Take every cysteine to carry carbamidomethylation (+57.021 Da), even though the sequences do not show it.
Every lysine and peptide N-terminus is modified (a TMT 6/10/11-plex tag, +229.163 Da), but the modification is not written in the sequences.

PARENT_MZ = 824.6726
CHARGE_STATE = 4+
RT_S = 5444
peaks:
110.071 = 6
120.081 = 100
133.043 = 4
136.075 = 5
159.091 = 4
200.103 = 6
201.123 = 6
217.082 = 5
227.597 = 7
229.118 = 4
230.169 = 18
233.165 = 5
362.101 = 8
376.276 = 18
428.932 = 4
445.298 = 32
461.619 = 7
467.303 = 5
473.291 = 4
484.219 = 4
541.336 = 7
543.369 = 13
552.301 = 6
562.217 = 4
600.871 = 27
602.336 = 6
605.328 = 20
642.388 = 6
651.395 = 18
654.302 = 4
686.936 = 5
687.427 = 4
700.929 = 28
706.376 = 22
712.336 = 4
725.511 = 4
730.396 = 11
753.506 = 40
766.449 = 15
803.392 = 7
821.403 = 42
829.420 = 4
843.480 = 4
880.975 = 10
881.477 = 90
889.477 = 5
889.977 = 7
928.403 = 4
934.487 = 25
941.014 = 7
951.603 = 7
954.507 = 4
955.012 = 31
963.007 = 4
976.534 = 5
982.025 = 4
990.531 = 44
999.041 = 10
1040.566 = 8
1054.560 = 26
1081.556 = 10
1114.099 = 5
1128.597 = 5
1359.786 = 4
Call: ATAEQLKTVM[Oxidation]DDFAQFLDTCCK
Estimated probability: 0.90
Modified residues: oxidation on M10
Chemical formula: C134[13C]12H234N31[15N]3O45S3
Calculated monoisotopic mass: 3294.6543 Da
Precursor mass error: +2.1 ppm
Backbone bonds with an ion: 10 of 21
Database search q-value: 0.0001
Species: Mus musculus
Precursor neutral mass: 3294.661 Da
Order not fixed by the main ion series: A1-A3, M10-D12, A14-C21
Fragment matches: 376.276 = y1 +K; 473.291 = b3 +ATA; 602.336 = b4 +E; 730.396 = b5 +Q; 843.480 = b6 +L; 600.871 = b7 2+ +K; 651.395 = b8 2+ +T; 700.929 = b9 2+ +V; 889.477 = b12 2+ +M[Oxidation]DD; 963.007 = b13 2+ +F; 642.388 = b8-H2O 2+; 445.298 = a3; 120.081 = imm F; 133.043 = imm C(cam); 230.169 = whole tag; 889.977 = b12 2+ iso1

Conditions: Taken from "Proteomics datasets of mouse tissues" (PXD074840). Species of origin: Mus musculus. Sample details: strain: C57BL/6N; sex: male and female mixed in TMT set. The protein sample was treated with trypsin for digestion. Note that the data were acquired on Orbitrap Exploris 240 with HCD fragmentation.